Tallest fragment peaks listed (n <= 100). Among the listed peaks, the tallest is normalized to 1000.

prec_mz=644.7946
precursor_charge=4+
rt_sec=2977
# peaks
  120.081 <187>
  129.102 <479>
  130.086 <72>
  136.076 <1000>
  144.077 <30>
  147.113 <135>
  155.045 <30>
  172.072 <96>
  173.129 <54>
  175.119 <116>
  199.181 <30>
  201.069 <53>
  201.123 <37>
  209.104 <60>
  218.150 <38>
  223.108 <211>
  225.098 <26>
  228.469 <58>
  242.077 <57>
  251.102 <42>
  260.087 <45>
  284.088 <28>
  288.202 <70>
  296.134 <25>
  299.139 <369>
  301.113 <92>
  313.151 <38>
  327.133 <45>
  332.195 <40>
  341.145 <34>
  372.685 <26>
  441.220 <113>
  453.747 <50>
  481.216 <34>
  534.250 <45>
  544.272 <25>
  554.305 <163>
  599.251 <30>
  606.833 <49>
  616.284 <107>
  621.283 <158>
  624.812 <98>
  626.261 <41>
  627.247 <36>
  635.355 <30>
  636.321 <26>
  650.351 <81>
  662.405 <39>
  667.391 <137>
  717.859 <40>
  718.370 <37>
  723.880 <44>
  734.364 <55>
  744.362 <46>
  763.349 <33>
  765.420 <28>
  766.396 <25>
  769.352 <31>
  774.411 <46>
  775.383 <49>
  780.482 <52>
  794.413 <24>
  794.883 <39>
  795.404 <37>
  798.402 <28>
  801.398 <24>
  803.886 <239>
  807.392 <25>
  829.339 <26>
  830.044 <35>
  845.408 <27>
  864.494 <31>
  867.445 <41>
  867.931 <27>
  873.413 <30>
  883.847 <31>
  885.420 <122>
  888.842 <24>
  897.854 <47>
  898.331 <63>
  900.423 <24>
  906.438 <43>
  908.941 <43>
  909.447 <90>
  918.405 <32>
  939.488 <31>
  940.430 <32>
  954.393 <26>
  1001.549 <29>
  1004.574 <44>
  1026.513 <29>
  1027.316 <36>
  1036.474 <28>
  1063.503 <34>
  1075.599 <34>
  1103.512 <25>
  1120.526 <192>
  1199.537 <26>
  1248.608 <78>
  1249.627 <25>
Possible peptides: {"SYECKECGETFSHASHLIIHER": 0.99}
PTMs: none | Monoisotopic mass: 2575.1584 Da | Error: -3.5 ppm | Backbone bonds with an ion: 13 of 21 | From protein: Zinc finger protein 607 (ZNF607, Q96SK3) | Residues: 588-609 | Precursor neutral mass: 2575.149 Da | Residues the ladder does not order: S1-Y2, E3-C7, G8-E9, S15-H16, H20-E21
Explained peaks:
y_1: 175.119
y_3: 441.220
y_4: 554.305
y_5: 667.391
y_6: 780.482
y_8: 1004.574
y_9: 1075.599
y_10++: 606.833
y_11++: 650.351
y_12++: 723.880
y_13++: 774.411
y_15++: 867.445
b_2: 251.102
a_2: 223.108
int(SHA): 296.134
immonium F: 120.081
immonium Y: 136.076

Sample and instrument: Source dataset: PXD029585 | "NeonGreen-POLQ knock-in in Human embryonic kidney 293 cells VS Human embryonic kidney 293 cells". Organism: Homo sapiens. The sample: strain: HEK-293T; material: nuclear extract; extract: mNeonGreen-Trap immunoprecipitation. The proteins underwent trypsin digestion. Recorded with HCD fragmentation (instrument: Orbitrap Exploris 480).